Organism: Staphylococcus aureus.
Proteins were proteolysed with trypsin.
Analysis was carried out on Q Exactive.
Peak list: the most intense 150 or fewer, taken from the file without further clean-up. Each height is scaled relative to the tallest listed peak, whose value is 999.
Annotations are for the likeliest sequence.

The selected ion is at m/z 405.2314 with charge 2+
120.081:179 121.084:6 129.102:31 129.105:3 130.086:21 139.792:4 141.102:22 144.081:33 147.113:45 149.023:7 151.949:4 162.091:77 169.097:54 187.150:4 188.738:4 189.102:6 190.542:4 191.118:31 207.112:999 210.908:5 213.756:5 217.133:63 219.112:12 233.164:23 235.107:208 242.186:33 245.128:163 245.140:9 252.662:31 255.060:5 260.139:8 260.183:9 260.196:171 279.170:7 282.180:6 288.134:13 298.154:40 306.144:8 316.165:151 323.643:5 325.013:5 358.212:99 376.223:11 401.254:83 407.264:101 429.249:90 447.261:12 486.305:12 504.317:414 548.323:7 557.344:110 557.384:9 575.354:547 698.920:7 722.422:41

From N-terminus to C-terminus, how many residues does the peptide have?
Length: 7 residues.

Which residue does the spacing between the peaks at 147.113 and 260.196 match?
The interval measures 113.083 and matches leucine or isoleucine (L/I), residue mass 113.084.

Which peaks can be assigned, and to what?
147.113	y1 +K
260.196	y2 +L
407.264	y3 +F
504.317	y4 +P
252.662	y4(2+)
575.354	y5 +A
722.422	y6 +F
235.107	b2 +SF
306.144	b3 +A
129.102	y1-H2O
130.086	y1-NH3
242.186	y2-H2O
486.305	y4-H2O
288.134	b3-H2O
207.112	a2
141.102	internal AP-CO
169.097	internal AP
191.118	internal FA-CO
217.133	internal PF-CO
219.112	internal FA
245.128	internal PF
316.165	internal FAP
358.212	internal PFL
429.249	internal APFL
120.081	immonium F
121.084	immonium F isotope

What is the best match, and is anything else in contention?
SFAPFLK [secure, 99%]

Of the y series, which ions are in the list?
y1, y2, y3, y4, y5 and y6.

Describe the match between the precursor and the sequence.
Referenced to the computed m/z of 405.2314, the error is -0.1 ppm.

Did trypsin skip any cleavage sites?
No.

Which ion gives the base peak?
The peak at m/z 207.112 is the ion a2, which here means the first 2 residues (SF), charge 1+, minus CO.